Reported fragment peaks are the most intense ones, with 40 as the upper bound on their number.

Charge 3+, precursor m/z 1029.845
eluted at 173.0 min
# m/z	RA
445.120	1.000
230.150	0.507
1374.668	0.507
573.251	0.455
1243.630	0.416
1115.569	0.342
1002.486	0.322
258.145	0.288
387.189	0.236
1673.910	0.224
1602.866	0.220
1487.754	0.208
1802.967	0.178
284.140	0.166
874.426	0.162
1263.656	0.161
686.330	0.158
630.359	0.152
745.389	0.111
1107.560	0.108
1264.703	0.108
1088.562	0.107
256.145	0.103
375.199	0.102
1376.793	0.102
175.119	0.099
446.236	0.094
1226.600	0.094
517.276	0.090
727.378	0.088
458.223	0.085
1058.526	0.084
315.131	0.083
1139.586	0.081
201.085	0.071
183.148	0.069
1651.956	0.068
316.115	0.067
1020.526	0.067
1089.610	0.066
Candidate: AENNPWVTPIADQFQLGVSH[+57.0215]VFEYIR, probability 40%
Labelled peaks: 175.119 y1 | 201.085 b2 | 315.131 b3 | 727.378 y5 | 1020.526 y7 | 1088.562 y18++ | 1107.560 y8 | 1263.656 y10 | 1487.754 y12-NH3

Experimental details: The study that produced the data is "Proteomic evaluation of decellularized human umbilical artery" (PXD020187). The material is from Homo sapiens. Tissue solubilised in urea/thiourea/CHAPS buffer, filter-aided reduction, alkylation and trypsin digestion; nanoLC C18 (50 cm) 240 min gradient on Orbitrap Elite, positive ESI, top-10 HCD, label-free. Sample conditions: material: umbilical artery; treatment: native (not decellularized). The peptides come from proteins digested with trypsin. Fragmentation = HCD.